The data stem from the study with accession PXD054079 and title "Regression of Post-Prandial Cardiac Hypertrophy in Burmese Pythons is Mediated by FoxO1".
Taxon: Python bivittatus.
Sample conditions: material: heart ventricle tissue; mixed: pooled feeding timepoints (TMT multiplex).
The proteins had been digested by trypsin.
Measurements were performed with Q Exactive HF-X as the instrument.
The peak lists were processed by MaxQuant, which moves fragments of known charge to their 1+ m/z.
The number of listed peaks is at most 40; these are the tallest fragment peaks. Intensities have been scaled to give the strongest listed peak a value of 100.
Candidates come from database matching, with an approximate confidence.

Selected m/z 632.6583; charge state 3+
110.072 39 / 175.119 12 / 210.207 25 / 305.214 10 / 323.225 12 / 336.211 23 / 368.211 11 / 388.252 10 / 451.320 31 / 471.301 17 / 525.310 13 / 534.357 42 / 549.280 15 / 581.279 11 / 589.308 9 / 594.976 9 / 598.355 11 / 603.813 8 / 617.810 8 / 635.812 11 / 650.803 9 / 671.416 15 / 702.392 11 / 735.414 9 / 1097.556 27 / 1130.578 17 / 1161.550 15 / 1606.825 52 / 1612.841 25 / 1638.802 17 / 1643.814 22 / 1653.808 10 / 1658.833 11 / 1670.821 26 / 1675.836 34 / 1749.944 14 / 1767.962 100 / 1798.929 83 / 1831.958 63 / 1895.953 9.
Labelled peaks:
110.072,imm H
305.214,whole tag
336.211,y3-CH4SO^2
368.211,y3^2
451.320,y1
525.310,b2-CH4SO
534.357,y2-CH4SO
581.279,b7^2
589.308,b2
598.355,y2
671.416,y3-CH4SO
702.392,b3
735.414,y3
1097.556,b7-CH4SO
1130.578,y7-CH4SO
1161.550,b7
1895.953,prec
Rank 1: (+304.21)-M(+15.99)HISEQDHM(+15.99)K(+304.21)
Confidence: confident, 99%
Error: +0.2 ppm; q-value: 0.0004; Protein match: Laminin subunit alpha-4 (LAMA4, A0A9F2R0Q6); Protein positions: 720-729; Species: Python bivittatus; Measured neutral mass: 1894.953 Da; Residues the ladder does not order: M1-H2, S4-D7